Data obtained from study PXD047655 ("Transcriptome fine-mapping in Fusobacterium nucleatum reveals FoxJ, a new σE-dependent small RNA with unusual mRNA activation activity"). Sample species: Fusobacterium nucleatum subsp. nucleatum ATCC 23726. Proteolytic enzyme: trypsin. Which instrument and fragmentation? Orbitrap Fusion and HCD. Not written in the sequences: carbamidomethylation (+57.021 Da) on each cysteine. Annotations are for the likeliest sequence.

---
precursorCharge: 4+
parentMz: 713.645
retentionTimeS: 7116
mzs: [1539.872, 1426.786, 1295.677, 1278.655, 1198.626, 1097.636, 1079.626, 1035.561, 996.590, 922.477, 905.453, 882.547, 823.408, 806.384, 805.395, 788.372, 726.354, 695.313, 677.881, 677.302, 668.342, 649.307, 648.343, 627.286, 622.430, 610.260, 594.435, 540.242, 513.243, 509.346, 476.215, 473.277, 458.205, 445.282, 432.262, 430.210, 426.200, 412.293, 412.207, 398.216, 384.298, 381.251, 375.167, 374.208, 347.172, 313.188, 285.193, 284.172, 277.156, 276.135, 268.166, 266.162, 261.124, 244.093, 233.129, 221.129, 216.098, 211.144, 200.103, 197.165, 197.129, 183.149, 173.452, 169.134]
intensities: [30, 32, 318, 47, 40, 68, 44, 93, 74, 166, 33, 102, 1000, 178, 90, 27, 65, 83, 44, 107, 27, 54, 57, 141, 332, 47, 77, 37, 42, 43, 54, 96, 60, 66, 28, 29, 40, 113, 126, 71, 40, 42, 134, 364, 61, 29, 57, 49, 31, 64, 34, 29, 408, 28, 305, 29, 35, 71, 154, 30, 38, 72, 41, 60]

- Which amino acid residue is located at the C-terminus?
  K, lysine.

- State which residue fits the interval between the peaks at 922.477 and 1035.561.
  The two peaks differ by 113.084; this matches leucine or isoleucine (L/I), residue mass 113.084.

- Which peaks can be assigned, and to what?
  169.134 internal VP-CO
183.149 internal LP-CO
197.129 internal VP
200.103 internal GAA
211.144 internal LP
216.098 internal NT
233.129 internal PY-CO
261.124 internal PY
266.162 y2-H2O
268.166 internal GLP
276.135 internal FGA
277.156 internal YL
284.172 y2
313.188 internal GAAI
347.172 internal FGAA
374.208 internal LPY
375.167 internal PYN
381.251 internal LGLP
384.298 a4
398.216 y3
412.207 y7 2+
412.293 b4
426.200 internal PVND
473.277 internal PYLV
476.215 internal PYNT
509.346 b5
513.243 y4
540.242 internal PVNDN
594.435 a6
610.260 y5-NH3
622.430 b6
627.286 y5
648.343 y11 2+
677.302 internal PVNDNH
677.881 b13-H2O 2+
726.354 y6
805.395 y7-H2O
806.384 y7-NH3
823.408 y7
882.547 b8
905.453 y8-NH3
922.477 y8
996.590 b9
1035.561 y9
1079.626 b10-H2O
1097.636 b10
1198.626 y10
1278.655 y11-NH3
1295.677 y11
1426.786 b14-NH3
1539.872 b15-NH3

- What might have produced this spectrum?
  KLGLPLPYNTFGAAIPYLVPVNDNHK
Confidence: 99%
Other contenders: none

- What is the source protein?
  SpoIID/LytB domain protein (HMPREF0397_1364, D5RDS9), residues 60 to 85.

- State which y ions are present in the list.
  y2, y3, y4, y5, y6, y7, y8, y9, y10 and y11.

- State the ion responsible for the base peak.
  That's y7 at m/z 823.408, in other words the last 7 residues (PVNDNHK), charge 1+.